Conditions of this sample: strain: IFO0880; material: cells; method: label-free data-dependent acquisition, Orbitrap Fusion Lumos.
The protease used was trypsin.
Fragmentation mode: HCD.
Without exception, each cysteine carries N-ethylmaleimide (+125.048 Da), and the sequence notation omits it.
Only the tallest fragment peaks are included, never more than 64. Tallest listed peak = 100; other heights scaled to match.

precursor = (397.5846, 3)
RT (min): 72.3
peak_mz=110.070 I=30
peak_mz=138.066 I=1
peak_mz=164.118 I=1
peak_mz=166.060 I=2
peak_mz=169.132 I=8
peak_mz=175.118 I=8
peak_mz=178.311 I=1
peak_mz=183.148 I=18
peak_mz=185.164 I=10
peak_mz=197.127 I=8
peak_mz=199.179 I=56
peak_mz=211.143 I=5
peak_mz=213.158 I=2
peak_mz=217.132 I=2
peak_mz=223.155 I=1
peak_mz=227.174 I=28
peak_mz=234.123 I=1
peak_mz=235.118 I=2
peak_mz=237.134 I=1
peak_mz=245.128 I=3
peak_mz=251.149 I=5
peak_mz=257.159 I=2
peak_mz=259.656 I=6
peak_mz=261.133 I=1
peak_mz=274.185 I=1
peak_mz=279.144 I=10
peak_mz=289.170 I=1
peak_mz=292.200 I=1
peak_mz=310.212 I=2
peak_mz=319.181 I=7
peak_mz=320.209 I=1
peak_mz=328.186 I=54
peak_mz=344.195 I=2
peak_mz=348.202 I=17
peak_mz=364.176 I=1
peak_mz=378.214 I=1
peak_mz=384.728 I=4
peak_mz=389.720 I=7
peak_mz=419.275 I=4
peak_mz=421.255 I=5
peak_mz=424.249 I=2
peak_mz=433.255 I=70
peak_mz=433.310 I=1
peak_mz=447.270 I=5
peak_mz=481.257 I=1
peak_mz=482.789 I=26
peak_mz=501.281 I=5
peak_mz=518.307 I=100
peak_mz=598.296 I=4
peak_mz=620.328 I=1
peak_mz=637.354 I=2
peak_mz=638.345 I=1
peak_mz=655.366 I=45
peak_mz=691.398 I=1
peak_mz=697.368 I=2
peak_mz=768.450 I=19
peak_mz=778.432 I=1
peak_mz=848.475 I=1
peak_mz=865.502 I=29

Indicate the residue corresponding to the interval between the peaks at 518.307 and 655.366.
A gap of 137.059 fits histidine (H), residue mass 137.059.

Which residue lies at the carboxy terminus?
Residue: arginine (R).

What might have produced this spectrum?
LLVPIHPFVR - firm

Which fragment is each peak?
110.070,Imm-H
169.132,int(VP-CO)
175.118,y1
183.148,int(PI-CO)
185.164,int(LV-CO)
197.127,int(VP)
199.179,a2
211.143,int(PI)
213.158,int(LV)
217.132,int(PF-CO)
223.155,int(IH-CO)
227.174,b2
235.118,int(HP)
245.128,int(PF)
251.149,int(IH)
257.159,y2-NH3
259.656,y4^2
274.185,y2
289.170,y7^3
310.212,int(LVP)
328.186,y5^2
344.195,int(PFV)
348.202,int(PIH)
384.728,y6^2
421.255,y3
433.255,y7^2
447.270,int(VPIH)
481.257,int(HPFV)
482.789,y8^2
501.281,y4-NH3
518.307,y4
638.345,y5-NH3
655.366,y5
768.450,y6
848.475,y7-NH3
865.502,y7